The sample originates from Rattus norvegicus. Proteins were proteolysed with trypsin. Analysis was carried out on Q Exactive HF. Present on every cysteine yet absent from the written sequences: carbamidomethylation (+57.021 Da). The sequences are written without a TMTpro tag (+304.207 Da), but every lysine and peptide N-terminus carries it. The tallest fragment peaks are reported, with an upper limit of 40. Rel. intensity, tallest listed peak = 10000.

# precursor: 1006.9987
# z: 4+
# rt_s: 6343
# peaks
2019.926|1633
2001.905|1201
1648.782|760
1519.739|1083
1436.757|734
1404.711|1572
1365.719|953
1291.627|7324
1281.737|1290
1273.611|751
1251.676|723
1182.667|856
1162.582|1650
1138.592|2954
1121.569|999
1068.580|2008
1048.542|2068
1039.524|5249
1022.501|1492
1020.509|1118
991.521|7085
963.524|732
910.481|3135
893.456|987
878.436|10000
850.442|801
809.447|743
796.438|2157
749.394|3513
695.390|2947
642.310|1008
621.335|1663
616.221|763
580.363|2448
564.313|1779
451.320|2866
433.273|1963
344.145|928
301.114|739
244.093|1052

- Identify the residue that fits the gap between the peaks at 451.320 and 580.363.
  Here the gap is 129.043, a match for glutamate (E) with its residue mass of 129.043.

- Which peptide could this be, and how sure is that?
  QMGQEIGNELDEQNEIIDDLANLVENTDEK (0.99)

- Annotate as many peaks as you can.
  244.093: int NE, 301.114: int GNE, 344.145: int IDD, 433.273: b1, 451.320: y1, 564.313: b2, 580.363: y2, 621.335: b3, 695.390: y3, 749.394: b4, 796.438: y4, 850.442: a5, 878.436: b5, 893.456: y5-NH3, 910.481: y5, 963.524: a6, 991.521: b6, 1022.501: y6-NH3, 1039.524: y6, 1048.542: b7, 1121.569: y7-NH3, 1138.592: y7, 1162.582: b8, 1251.676: y8, 1273.611: b9-H2O, 1291.627: b9, 1365.719: y9, 1404.711: b10, 1436.757: y10, 1519.739: b11, 1648.782: b12, 2001.905: b15-H2O, 2019.926: b15

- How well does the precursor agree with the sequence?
  Against the calculated m/z of 1007.0002, the error is -1.5 ppm.